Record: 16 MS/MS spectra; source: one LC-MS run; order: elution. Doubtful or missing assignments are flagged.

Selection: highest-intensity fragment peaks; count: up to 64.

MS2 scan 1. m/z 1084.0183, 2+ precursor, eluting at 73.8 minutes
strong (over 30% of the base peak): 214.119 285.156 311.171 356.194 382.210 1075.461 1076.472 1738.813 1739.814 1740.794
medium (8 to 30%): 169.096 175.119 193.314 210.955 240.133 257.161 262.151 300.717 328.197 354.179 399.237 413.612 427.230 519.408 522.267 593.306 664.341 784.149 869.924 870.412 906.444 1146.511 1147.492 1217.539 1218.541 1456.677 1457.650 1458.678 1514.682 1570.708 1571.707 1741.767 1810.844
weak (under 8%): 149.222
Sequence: AAAAAAPAGGPAAAAPSGENEAESR isolated at M+2, 90%
PTMs: none; Explained intensity: 69%; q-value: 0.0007; Order not fixed by the main ion series: P7-A8, P11-A13, P16-E23
Fragment matches:
| m/z | ion |
|---|---|
| 175.12 | y1 |
| 262.15 | y2 |
| 1075.46 | y10 |
| 1146.51 | y11 |
| 1217.54 | y12 |
| 1456.68 | y15 |
| 1570.71 | y17 |
| 1738.81 | y19 |
| 214.12 | b3 |
| 285.16 | b4 |
| 356.19 | b5 |
| 427.23 | b6 |
| 257.16 | a4 |
| 328.20 | a5 |
| 399.24 | a6 |
| 240.13 | int(AAP) |
| 311.17 | int(AAAP) |
| 382.21 | int(PAAAA) |
| 1076.47 | y10 M+1 |
| 1218.54 | y12 M+1 |
| 1571.71 | y17 M+1 |
| 1739.81 | y19 M+1 |

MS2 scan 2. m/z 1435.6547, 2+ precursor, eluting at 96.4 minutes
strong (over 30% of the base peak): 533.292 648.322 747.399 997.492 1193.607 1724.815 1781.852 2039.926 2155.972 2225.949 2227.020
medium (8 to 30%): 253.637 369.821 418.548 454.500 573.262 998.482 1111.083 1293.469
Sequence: STGQQAAADGSTASN[Deamidated]AEEPVSYVDGESLK, 75%
Fragment matches:
| m/z | ion |
|---|---|
| 533.29 | y5 |
| 648.32 | y6 |
| 747.40 | y7 |
| 997.49 | y9 |
| 1193.61 | y11 |
| 1724.82 | y16 |
| 2155.97 | y21 |
| 2227.02 | y22 |
| 573.26 | b6 |

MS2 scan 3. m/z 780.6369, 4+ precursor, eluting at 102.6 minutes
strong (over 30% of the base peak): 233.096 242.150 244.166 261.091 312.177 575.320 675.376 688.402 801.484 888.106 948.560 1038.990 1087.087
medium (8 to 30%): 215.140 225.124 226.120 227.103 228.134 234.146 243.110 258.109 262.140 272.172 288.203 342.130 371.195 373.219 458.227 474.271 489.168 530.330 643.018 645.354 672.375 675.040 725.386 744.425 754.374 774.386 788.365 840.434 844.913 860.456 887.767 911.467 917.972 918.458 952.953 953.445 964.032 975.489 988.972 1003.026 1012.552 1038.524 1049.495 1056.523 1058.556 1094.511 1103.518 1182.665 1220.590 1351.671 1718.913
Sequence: LQESPEDM[Oxidation]PAGQTPHTIVLFAHNDLVDK isolated at M+1, 90%
PTMs: oxidation on M8; Explained intensity: 28%; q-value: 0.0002; Order not fixed by the main ion series: L1-Q2, P5-M8, P9-A10, G11-T13, P14-F20, H22-V26, D27-K28
Fragment matches:
| m/z | ion |
|---|---|
| 262.14 | y2 |
| 840.43 | y7 |
| 911.47 | y8 |
| 1718.91 | y15 |
| 1003.03 | y18++ |
| 1087.09 | y20++ |
| 887.77 | y24+++ |
| 242.15 | b2 |
| 371.20 | b3 |
| 458.23 | b4 |
| 225.12 | b2-NH3 |
| 226.12 | int(PAG) |
| 342.13 | int(PED) |
| 489.17 | int(PEDM[Oxidation]) |
| 888.11 | y24+++ M+1 |

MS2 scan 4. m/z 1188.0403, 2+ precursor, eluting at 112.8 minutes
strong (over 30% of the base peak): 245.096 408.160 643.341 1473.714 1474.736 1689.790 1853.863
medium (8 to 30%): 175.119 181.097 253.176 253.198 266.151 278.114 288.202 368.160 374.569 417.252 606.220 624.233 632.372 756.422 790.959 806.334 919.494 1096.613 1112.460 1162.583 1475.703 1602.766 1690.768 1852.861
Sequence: YNPM[Oxidation]YSEPVDQDYLPEELR isolated at M+1, 98%
PTMs: oxidation on M4; Explained intensity: 64%; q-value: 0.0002; Order not fixed by the main ion series: Y1-N2, P3-M4, P8-D10, Q11-D12, P15-E16
Fragment matches:
| m/z | ion |
|---|---|
| 175.12 | y1 |
| 288.20 | y2 |
| 417.25 | y3 |
| 643.34 | y5 |
| 756.42 | y6 |
| 919.49 | y7 |
| 1162.58 | y9 |
| 1473.71 | y12 |
| 1602.77 | y13 |
| 1689.79 | y14 |
| 1852.86 | y15 |
| 278.11 | b2 |
| 245.10 | int(PM[Oxidation]) |
| 408.16 | int(PM[Oxidation]Y) |
| 624.23 | int(PM[Oxidation]YSE) |
| 1853.86 | y15 M+1 |

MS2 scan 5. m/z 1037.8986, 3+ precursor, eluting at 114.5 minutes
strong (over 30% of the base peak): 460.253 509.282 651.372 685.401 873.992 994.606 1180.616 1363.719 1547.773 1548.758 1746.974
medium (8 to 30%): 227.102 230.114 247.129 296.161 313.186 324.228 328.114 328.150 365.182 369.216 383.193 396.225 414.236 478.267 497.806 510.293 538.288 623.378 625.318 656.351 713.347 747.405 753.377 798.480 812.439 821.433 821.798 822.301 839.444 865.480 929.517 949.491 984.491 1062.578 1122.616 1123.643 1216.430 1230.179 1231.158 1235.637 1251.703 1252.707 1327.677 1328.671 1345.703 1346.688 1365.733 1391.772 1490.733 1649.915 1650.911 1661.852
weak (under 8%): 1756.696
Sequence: TPEPLISTGPELQPPTSIEQPVIPKPTSR isolated at M+2, 90%
PTMs: none; Explained intensity: 60%; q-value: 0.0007; Order not fixed by the main ion series: T1-E3, P4-L5, S7-T8, G9-L12, P15-I18, E19-Q20, P21-V22, P24-K25, P26-R29
Fragment matches:
| m/z | ion |
|---|---|
| 460.25 | y4 |
| 685.40 | y6 |
| 798.48 | y7 |
| 994.61 | y9 |
| 497.81 | y9++ |
| 1251.70 | y11 |
| 1649.92 | y15 |
| 1746.97 | y16 |
| 873.99 | y16++ |
| 1391.77 | y26++ |
| 328.15 | b3 |
| 538.29 | b5 |
| 651.37 | b6 |
| 839.44 | b8 |
| 1235.64 | b12 |
| 1363.72 | b13 |
| 865.48 | y16-NH3++ |
| 929.52 | y17-NH3++ |
| 821.43 | b8-H2O |
| 1345.70 | b13-H2O |
| 1346.69 | b13-NH3 |
| 1365.73 | b26-NH3++ |
| 510.29 | a5 |
| 623.38 | a6 |
| 227.10 | int(PE) |
| 296.16 | int(PPT) |
| 324.23 | int(PLI) |
| 383.19 | int(PPTS) |
| 414.24 | int(KPTS) |
| 625.32 | int(PPTSIE) |
| 1252.71 | y11 M+1 |
| 1650.91 | y15 M+1 |

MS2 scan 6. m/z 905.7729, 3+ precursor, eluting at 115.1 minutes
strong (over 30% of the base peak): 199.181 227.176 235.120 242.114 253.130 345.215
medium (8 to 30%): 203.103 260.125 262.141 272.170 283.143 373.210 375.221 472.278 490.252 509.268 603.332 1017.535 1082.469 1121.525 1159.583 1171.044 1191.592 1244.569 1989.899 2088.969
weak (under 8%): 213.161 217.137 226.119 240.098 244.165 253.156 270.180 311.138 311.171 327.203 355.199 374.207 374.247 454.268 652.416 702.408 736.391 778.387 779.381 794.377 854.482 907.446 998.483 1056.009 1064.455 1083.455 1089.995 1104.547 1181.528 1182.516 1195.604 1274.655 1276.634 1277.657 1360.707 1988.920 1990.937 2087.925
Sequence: ILFYNDEQDKEQSSPSMVLDIDK isolated at M+1, 90%
PTMs: none; Explained intensity: 29%; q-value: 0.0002; Order not fixed by the main ion series: Y4-Q12, P15-M17, D22-K23
Fragment matches:
| m/z | ion |
|---|---|
| 262.14 | y2 |
| 375.22 | y3 |
| 490.25 | y4 |
| 603.33 | y5 |
| 702.41 | y6 |
| 1017.54 | y9 |
| 509.27 | y9++ |
| 1104.55 | y10 |
| 1191.59 | y11 |
| 1171.04 | y20++ |
| 1244.57 | y21++ |
| 227.18 | b2 |
| 374.25 | b3 |
| 199.18 | a2 |

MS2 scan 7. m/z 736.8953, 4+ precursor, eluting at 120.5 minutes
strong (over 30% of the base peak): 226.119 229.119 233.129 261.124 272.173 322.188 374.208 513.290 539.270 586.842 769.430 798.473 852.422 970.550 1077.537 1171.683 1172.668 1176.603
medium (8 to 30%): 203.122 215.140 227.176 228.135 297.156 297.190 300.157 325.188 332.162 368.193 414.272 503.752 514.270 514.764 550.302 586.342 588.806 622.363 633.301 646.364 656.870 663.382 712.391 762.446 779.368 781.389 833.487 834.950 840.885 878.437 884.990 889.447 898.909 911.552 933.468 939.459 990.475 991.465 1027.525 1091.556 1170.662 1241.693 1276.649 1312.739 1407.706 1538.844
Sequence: TSVDQHLAPGAVVMPQAASLHAVIVEFR isolated at M+1, 99%
PTMs: none; Explained intensity: 56%; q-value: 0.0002; Order not fixed by the main ion series: T1-L7, P9-G10, P15-Q16, S19-L20, F27-R28
Fragment matches:
| m/z | ion |
|---|---|
| 322.19 | y2 |
| 226.12 | y3++ |
| 550.30 | y4 |
| 663.38 | y5 |
| 762.45 | y6 |
| 833.49 | y7 |
| 970.55 | y8 |
| 1170.66 | y10 |
| 1241.69 | y11 |
| 1312.74 | y12 |
| 656.87 | y12++ |
| 769.43 | y14++ |
| 513.29 | y14+++ |
| 834.95 | y15++ |
| 781.39 | b7 |
| 852.42 | b8 |
| 503.75 | b10++ |
| 1077.54 | b11 |
| 539.27 | b11++ |
| 1176.60 | b12 |
| 588.81 | b12++ |
| 1091.56 | b22++ |
| 646.36 | y5-NH3 |
| 712.39 | y13-NH3++ |
| 878.44 | b18-H2O++ |
| 228.14 | int(GAV) |
| 229.12 | int(VE) |
| 297.16 | int(PQA) |
| 325.19 | int(PGAV) |
| 368.19 | int(PQAA) |

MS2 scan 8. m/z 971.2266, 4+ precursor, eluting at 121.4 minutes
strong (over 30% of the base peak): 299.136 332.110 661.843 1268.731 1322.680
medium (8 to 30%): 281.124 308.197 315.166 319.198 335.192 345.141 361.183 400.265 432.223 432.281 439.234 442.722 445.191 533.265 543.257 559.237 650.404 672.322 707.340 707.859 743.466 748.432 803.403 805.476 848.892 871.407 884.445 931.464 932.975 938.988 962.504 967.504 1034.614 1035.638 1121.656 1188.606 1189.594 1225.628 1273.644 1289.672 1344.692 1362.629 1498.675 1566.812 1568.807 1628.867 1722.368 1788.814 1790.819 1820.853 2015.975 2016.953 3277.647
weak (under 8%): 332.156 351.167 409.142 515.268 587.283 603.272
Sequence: VQSQESEATSWLSKEEPVPNSPFPPLMPLSHDTSK isolated at M+2, 50% / VQSQ[Deamidated]ESEATSWLSKEEPVPNSPFPPLMPLSHDTSK isolated at M+1, 5%
Fragment matches under the best match:
| m/z | ion |
|---|---|
| 335.19 | y3 |
| 587.28 | y5 |
| 884.45 | y8 |
| 442.72 | y8++ |
| 1225.63 | y11 |
| 1322.68 | y12 |
| 661.84 | y12++ |
| 1566.81 | y14 |
| 932.98 | y17++ |
| 315.17 | b3 |
| 2015.98 | b18 |
| 281.12 | int(PNS-H2O) |
| 299.14 | int(PNS) |
| 308.20 | int(PPL) |
| 345.14 | int(SQE) |
| 439.23 | int(PFPP) |
| 543.26 | int(PNSPF) |

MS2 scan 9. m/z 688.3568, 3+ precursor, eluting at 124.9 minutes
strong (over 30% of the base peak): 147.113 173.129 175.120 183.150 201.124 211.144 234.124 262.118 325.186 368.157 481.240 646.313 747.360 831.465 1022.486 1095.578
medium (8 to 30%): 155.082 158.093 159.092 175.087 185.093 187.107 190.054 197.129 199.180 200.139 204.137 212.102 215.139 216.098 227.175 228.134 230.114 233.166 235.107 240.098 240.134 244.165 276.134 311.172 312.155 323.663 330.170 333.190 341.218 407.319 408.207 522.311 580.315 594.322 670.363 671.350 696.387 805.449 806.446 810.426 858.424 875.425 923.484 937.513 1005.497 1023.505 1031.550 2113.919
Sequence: EQQLLESLVFQTPTDASR isolated at M+1, 90%
PTMs: none; Explained intensity: 34%; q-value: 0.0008; Order not fixed by the main ion series: E1-V9, P13-D15, A16-S17
Fragment matches:
| m/z | ion |
|---|---|
| 175.12 | y1 |
| 333.19 | y3 |
| 646.31 | y6 |
| 323.66 | y6++ |
| 747.36 | y7 |
| 875.43 | y8 |
| 1022.49 | y9 |
| 158.09 | y1-NH3 |
| 216.10 | y4-NH3++ |
| 240.10 | b2-H2O |
| 368.16 | b3-H2O |
| 481.24 | b4-H2O |
| 594.32 | b5-H2O |
| 923.48 | b8-H2O |
| 230.11 | a2 |
| 312.16 | int(LES-H2O) |
| 330.17 | int(LES) |

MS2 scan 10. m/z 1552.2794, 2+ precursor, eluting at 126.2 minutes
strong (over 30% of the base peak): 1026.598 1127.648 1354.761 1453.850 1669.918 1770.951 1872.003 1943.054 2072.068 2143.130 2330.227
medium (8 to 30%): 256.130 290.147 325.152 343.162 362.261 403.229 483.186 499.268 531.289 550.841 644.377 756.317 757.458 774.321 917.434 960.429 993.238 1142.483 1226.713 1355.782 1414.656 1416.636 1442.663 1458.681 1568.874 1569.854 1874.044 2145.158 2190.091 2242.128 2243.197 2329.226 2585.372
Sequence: GSASESPSASVAEATTTDVQVTPTALLQLDR isolated at M+1, 99%
PTMs: none; Explained intensity: 75%; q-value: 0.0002; Order not fixed by the main ion series: G1-A9, S10-V11, P23-A25, D30-R31
Fragment matches:
| m/z | ion |
|---|---|
| 290.15 | y2 |
| 403.23 | y3 |
| 531.29 | y4 |
| 644.38 | y5 |
| 757.46 | y6 |
| 1026.60 | y9 |
| 1127.65 | y10 |
| 1226.71 | y11 |
| 1354.76 | y12 |
| 1453.85 | y13 |
| 1568.87 | y14 |
| 1669.92 | y15 |
| 1770.95 | y16 |
| 1872.00 | y17 |
| 1943.05 | y18 |
| 2072.07 | y19 |
| 2143.13 | y20 |
| 2329.23 | y22 |
| 774.32 | b9 |
| 960.43 | b11 |
| 756.32 | b9-H2O |
| 1142.48 | b13-H2O |
| 256.13 | int(PSA) |
| 343.16 | int(DVQ) |
| 2330.23 | y22 M+1 |

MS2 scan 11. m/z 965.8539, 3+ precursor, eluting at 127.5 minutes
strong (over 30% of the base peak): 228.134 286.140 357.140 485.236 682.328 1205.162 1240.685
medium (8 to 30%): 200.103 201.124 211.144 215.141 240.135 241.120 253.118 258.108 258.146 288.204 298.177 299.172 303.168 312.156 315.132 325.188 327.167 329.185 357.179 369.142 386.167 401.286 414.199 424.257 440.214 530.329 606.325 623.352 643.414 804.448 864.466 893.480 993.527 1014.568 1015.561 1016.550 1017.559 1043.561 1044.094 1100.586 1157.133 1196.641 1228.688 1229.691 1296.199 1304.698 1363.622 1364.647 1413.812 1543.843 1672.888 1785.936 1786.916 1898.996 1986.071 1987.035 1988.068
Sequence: DAVQAPLNVSLNEEGKSQEQILEILR isolated at M+2, 90%
PTMs: none; Explained intensity: 61%; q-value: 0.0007; Order not fixed by the main ion series: D1-V3, P6-V9, N12-E14, G15-K16, S17-I21, L25-R26
Fragment matches:
| m/z | ion |
|---|---|
| 288.20 | y2 |
| 401.29 | y3 |
| 530.33 | y4 |
| 643.41 | y5 |
| 1228.69 | y10 |
| 1413.81 | y12 |
| 1785.94 | y15 |
| 893.48 | y15++ |
| 1899.00 | y16 |
| 1986.07 | y17 |
| 993.53 | y17++ |
| 1205.16 | y21++ |
| 1240.69 | y22++ |
| 1304.70 | y23++ |
| 286.14 | b3 |
| 414.20 | b4 |
| 485.24 | b5 |
| 606.33 | y10-NH3++ |
| 1196.64 | y21-NH3++ |
| 1296.20 | y23-NH3++ |
| 258.15 | a3 |
| 200.10 | int(QA) |
| 201.12 | int(SL) |
| 211.14 | int(PL) |
| 228.13 | int(VQ) |
| 258.11 | int(QE) |
| 299.17 | int(AVQ) |
| 325.19 | int(PLN) |
| 357.18 | int(LNE) |
| 386.17 | int(QEQ) |
| 424.26 | int(PLNV) |
| 1229.69 | y10 M+1 |

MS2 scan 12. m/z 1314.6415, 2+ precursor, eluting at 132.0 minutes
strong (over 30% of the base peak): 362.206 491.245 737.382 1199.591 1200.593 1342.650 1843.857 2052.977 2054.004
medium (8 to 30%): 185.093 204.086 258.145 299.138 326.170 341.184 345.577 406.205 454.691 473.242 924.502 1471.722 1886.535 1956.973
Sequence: GVTTTNPLDEQEAAFESVFVETNK isolated at M+2, 90%
PTMs: none; Explained intensity: 46%; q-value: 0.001; Order not fixed by the main ion series: G1-T3, T4-N6, P7-A14, F15-V18, F19-V20, T22-K24
Fragment matches:
| m/z | ion |
|---|---|
| 362.21 | y3 |
| 491.25 | y4 |
| 737.38 | y6 |
| 1199.59 | y10 |
| 2052.98 | y18 |
| 258.15 | b3 |
| 341.18 | b4-H2O |
| 326.17 | int(PLD) |
| 1200.59 | y10 M+1 |

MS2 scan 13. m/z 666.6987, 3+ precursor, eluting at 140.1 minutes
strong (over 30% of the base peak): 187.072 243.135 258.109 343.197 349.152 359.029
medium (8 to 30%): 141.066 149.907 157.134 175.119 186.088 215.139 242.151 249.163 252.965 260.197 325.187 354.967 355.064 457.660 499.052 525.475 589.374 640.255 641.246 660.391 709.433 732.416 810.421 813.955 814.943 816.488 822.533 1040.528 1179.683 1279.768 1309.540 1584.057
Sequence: ADALYGQVDELLHQLALK isolated at M+1, 90%
PTMs: none; Explained intensity: 35%; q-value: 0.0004; Order not fixed by the main ion series: A1-D2, G6-V8, D9-L11, H13-A16, L17-K18
Fragment matches:
| m/z | ion |
|---|---|
| 260.20 | y2 |
| 709.43 | y6 |
| 822.53 | y7 |
| 1179.68 | y10 |
| 732.42 | y13++ |
| 813.96 | y14++ |
| 187.07 | b2 |
| 258.11 | b3 |
| 349.15 | int(YGQ) |

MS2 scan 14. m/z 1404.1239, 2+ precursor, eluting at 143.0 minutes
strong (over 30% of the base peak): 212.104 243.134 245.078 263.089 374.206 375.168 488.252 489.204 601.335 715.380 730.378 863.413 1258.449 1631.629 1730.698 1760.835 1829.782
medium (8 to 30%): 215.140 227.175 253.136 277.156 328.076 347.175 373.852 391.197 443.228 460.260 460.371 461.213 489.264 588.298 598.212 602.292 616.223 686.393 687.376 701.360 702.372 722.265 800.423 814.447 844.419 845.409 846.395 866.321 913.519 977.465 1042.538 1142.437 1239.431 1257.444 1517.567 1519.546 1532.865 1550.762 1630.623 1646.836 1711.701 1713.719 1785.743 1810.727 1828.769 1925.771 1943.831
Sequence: GSSEGSESYEEDPYLVVNPNYLLED isolated at M+2, 90%
PTMs: none; Explained intensity: 47%; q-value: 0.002; Order not fixed by the main ion series: G1-D12, P13-Y14, P19-Y21, E24-D25
Fragment matches:
| m/z | ion |
|---|---|
| 263.09 | y2 |
| 489.26 | y4 |
| 863.41 | y7 |
| 977.47 | y8 |
| 1257.44 | b12 |
| 1517.57 | b14 |
| 1630.62 | b15 |
| 1828.77 | b17 |
| 245.08 | y2-H2O |
| 845.41 | y7-H2O |
| 846.40 | y7-NH3 |
| 616.22 | b7-H2O |
| 866.32 | b9-H2O |
| 1239.43 | b12-H2O |
| 1711.70 | b16-H2O |
| 1925.77 | b18-NH3 |
| 375.17 | int(PNY) |
| 391.20 | int(NYL) |
| 488.25 | int(PNYL) |
| 601.34 | int(PNYLL) |
| 686.39 | int(PYLVVN) |
| 730.38 | int(PNYLLE) |
| 1258.45 | b12 M+1 |
| 1631.63 | b15 M+1 |
| 1829.78 | b17 M+1 |

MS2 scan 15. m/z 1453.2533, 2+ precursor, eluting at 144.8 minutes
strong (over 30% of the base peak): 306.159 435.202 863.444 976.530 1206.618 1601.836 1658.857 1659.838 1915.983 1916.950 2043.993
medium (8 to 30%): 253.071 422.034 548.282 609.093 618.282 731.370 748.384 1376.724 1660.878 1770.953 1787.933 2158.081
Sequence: QLYTELIQEQGPQGLTELPAFIEMR isolated at M+1, 95%
PTMs: none; Explained intensity: 56%; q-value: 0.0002; Order not fixed by the main ion series: Q1-L6, I7-Q10, P12-Q13, G14-L15, T16-E17, P19-F21, M24-R25
Fragment matches:
| m/z | ion |
|---|---|
| 306.16 | y2 |
| 435.20 | y3 |
| 548.28 | y4 |
| 863.44 | y7 |
| 976.53 | y8 |
| 1206.62 | y10 |
| 1376.72 | y12 |
| 1601.84 | y14 |
| 1658.86 | y15 |
| 748.38 | b6 |
| 618.28 | b5-NH3 |

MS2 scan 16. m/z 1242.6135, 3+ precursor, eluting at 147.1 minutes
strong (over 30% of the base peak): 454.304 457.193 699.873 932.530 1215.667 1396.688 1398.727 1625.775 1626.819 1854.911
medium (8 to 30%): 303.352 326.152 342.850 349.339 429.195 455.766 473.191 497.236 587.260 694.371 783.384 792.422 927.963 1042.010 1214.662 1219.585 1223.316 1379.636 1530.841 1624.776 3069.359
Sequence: GGGGGFTAPVGGPDGIVPM[Oxidation]PMPMPMPSPNAPFAYPLPK isolated at M+3, 55% / GGGGGFTAPVGGPDGIVPMPM[Oxidation]PMPMPSPNAPFAYPLPK isolated at M+3, 5%
Fragment matches under the best match:
| m/z | ion |
|---|---|
| 454.30 | y4 |
| 932.53 | y8 |
| 1214.66 | y11 |
| 1398.73 | y13 |
| 699.87 | y13++ |
| 1626.82 | y15 |
| 1854.91 | y17 |
| 927.96 | y17++ |
| 1042.01 | y19++ |
| 1396.69 | b17 |
| 587.26 | b8-H2O |
| 783.38 | b10-H2O |
| 326.15 | int(PMP) |
| 457.19 | int(PMPM) |
| 473.19 | int(PM[Oxidation]PM) |
| 1215.67 | y11 M+1 |

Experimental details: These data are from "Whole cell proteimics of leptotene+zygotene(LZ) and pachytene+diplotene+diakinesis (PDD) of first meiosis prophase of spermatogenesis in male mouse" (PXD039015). Species sampled: Mus musculus. Protease used: trypsin. The spectra come from Q Exactive Plus, and fragmentation was by HCD.